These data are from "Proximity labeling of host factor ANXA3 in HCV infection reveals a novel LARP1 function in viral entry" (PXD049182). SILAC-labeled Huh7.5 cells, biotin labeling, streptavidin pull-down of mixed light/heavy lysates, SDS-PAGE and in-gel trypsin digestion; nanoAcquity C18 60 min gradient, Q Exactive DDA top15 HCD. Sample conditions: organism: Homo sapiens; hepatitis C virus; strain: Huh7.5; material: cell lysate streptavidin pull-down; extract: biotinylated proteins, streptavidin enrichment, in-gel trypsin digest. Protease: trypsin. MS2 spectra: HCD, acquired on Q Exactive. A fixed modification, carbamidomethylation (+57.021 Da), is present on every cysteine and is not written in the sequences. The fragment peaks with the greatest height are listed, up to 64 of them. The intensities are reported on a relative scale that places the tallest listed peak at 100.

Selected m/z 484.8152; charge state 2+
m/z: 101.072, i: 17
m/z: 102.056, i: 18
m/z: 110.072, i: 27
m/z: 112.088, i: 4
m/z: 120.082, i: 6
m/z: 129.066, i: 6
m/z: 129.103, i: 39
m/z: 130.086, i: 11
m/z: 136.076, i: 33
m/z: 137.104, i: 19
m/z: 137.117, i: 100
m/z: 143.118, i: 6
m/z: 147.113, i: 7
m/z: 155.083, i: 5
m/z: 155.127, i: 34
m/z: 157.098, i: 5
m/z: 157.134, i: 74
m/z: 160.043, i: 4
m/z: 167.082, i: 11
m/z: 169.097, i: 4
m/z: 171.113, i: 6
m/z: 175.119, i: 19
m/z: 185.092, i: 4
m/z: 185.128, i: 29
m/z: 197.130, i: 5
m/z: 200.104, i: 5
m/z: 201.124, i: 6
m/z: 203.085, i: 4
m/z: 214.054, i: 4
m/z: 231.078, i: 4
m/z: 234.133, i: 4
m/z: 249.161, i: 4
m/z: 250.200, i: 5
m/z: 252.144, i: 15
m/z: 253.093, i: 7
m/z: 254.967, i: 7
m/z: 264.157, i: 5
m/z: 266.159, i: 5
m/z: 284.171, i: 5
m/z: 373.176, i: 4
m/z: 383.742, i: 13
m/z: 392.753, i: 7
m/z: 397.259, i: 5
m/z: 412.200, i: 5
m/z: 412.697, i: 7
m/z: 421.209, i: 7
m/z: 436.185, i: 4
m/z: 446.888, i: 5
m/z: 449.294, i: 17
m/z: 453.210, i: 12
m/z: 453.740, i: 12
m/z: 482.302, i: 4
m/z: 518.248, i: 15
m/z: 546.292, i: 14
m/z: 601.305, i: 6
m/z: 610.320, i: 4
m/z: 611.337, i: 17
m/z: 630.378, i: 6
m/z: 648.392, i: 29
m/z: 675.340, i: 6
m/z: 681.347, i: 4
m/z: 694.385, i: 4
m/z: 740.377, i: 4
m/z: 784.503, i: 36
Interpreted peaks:
155.127: y1 +K[Label:13C(6)15N(2)]
284.171: y2 +E
397.259: y3 +I
648.392: y5 +DK[Label:13C(6)15N(2)]
784.503: y6 +K[Label:13C(6)15N(2)]
392.753: y6++
449.294: y7++ +L
185.128: b2 +AL
137.117: y1-H2O
266.159: y2-H2O
630.378: y5-H2O
157.134: a2
102.056: imm. E
ID: ALK[Label:13C(6)15N(2)]DK[Label:13C(6)15N(2)]IEK[Label:13C(6)15N(2)]
Probability correct: 0.75
Other candidates: AIK[Label:13C(6)15N(2)]DK[Label:13C(6)15N(2)]IEK[Label:13C(6)15N(2)], 0.25